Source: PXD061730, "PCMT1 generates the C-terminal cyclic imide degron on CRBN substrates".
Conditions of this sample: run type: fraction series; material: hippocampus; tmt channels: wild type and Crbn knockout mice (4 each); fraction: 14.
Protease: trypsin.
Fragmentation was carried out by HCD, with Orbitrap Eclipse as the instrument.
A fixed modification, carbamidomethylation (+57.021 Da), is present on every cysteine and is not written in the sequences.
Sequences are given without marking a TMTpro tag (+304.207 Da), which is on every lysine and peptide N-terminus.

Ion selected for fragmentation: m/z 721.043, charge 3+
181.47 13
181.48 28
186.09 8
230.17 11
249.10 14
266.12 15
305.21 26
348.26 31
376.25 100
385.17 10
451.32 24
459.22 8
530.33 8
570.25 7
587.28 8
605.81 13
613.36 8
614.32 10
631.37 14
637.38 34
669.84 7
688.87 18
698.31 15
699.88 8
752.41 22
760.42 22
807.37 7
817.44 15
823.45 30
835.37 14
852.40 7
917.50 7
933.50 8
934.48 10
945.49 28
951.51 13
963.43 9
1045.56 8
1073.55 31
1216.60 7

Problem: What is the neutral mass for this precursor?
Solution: (m/z − 1.00728) × 3 = 2160.107 Da.

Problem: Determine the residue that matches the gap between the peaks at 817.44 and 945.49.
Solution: The distance between the peaks is 128.05, which fits the residue mass of glutamine (Q), 128.06.

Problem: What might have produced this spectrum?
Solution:
* APGTEGQQHQAN(deam)GEK: 99%

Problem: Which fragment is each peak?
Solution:
y1+	451.32
y3+	637.38
y4+	752.41
y5+	823.45
y6+	951.51
b1+	376.25
b3+	530.33
b4+	631.37
b5+	760.42
b6+	817.44
b7+	945.49
b8+	1073.55
b9++	605.81
b10++	669.84
y6-H2O+	933.50
y6-NH3+	934.48
b4-H2O+	613.36
a1+	348.26
a7+	917.50
a8+	1045.56
GQ internal	186.09
QH internal	266.12
PGTE internal	385.17
PGTEGQ internal	570.25
intact tag	305.21

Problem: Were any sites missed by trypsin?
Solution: No missed sites.